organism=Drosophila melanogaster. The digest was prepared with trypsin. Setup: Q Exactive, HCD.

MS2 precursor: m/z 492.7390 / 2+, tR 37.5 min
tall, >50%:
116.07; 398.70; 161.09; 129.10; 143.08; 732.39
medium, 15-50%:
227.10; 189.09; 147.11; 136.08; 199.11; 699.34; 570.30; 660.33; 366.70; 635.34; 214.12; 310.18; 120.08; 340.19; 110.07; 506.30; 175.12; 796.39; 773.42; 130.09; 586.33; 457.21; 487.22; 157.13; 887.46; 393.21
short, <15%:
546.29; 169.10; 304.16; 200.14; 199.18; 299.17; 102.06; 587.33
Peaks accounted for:
* 147.11 = y1 +K
* 310.18 = y2 +Y
* 457.21 = y3 +M[Oxidation]
* 570.30 = y4 +L
* 699.34 = y5 +E
* 796.39 = y6 +P
* 398.70 = y6++
* 189.09 = b2 +ST
* 129.10 = y1-H2O
* 130.09 = y1-NH3
* 393.21 = y3-CH4SO
* 506.30 = y4-CH4SO
* 635.34 = y5-CH4SO
* 732.39 = y6-CH4SO
* 366.70 = y6-CH4SO++
* 161.09 = a2
* 340.19 = internal-PEL
* 487.22 = internal-PELM[Oxidation]
* 102.06 = E immonium
* 136.08 = Y immonium
Suggested sequence: STPELM[Oxidation]YK - 0.99
Molecular formula: C43H69N9O15S | Cleavages seen: 6 of 7 | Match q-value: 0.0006 | Measured neutral mass: 983.463 Da | Order not shown by the fragments: S1-T2